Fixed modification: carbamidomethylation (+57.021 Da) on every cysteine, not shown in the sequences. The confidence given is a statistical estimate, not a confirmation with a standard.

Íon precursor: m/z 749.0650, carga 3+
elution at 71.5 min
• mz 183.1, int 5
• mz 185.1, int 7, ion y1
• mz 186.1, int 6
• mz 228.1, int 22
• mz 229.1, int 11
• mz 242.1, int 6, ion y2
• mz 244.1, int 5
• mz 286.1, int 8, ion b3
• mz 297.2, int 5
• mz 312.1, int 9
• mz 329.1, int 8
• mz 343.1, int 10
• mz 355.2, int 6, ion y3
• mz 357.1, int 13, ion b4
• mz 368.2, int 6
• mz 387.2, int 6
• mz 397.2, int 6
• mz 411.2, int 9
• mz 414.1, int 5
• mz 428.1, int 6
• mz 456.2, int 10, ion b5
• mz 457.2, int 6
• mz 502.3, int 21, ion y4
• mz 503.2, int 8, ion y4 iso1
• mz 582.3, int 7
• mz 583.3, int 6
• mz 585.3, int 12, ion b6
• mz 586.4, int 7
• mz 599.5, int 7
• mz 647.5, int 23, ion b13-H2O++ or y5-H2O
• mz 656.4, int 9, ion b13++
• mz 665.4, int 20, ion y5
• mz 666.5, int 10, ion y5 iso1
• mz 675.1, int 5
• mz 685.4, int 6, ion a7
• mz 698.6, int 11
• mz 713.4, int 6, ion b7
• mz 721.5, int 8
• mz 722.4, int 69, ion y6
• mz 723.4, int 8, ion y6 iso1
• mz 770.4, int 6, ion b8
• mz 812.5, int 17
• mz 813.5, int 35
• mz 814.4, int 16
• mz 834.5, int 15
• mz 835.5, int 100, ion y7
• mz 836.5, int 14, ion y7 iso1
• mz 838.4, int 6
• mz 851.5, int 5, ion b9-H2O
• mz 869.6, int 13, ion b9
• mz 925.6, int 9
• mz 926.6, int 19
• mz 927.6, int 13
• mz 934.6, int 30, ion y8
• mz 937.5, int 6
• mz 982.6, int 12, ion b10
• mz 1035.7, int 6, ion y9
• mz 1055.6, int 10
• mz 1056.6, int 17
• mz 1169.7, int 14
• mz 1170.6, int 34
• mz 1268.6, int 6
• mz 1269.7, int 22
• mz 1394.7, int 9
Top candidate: LGDAVEQGVINNTVLGYFIGR[Label:13C(6)15N(4)] (prob. 0.99)
Mods: a heavy SILAC label on R21 | Molecular formula: C94[13C]6H159N23[15N]4O31 | Monoisotopic mass: 2244.1778 Da | Mass error: -2.1 ppm | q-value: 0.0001 | Residues the ladder does not order: L1-D3

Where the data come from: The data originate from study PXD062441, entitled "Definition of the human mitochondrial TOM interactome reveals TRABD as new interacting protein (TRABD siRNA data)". The sample material stems from Homo sapiens. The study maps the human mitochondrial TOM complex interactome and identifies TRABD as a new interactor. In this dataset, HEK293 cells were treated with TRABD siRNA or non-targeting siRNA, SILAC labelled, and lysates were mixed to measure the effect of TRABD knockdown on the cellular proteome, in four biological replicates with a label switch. Recorded for this sample: strain: HEK293 Flp-In T-REx; material: whole cell lysate; medium: SILAC DMEM high glucose with 10% dialyzed FBS; time: 72 h after siRNA transfection; silac mix: TRABD siRNA versus non-targeting siRNA. Protein cleavage by trypsin. Peptides were fragmented with HCD and the spectra were recorded on Orbitrap Ascend. Fragment masses are of low resolution, good to about 0.5 m/z.